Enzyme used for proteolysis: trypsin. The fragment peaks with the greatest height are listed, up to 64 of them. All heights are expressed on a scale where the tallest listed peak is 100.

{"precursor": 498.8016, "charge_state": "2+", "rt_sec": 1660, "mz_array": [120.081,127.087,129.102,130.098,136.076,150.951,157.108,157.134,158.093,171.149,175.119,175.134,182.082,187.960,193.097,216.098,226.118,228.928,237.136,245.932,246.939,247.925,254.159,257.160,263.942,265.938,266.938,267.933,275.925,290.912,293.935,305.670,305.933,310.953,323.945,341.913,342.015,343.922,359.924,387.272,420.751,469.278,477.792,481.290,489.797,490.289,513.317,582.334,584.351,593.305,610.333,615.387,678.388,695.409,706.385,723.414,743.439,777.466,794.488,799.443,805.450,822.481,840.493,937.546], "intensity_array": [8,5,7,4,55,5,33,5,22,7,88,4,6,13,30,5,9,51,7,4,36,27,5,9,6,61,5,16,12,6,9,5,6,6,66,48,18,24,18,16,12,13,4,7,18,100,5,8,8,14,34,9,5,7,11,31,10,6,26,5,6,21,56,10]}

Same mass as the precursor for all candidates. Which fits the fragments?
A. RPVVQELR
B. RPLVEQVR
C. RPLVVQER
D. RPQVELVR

The peptide is RPQVELVR (D). Ion matches (b and y): 6 for A, 7 for B, 6 for C and 12 for D.

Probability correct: 0.99
Fragment assignments: 157.108 [y1-H2O], 158.093 [y1-NH3], 175.119 [y1], 226.118 [internal PQ], 237.136 [b2-NH3], 254.159 [b2], 257.160 [y2-NH3], 305.670 [b5^2], 387.272 [y3], 420.751 [y7^2], 481.290 [b4], 489.797 [precursor-H2O^2], 490.289 [precursor-NH3^2], 582.334 [a5], 593.305 [b5-NH3], 610.333 [b5], 615.387 [y5], 706.385 [b6-NH3], 723.414 [b6], 743.439 [y6], 794.488 [a7], 805.450 [b7-NH3], 822.481 [b7], 840.493 [y7]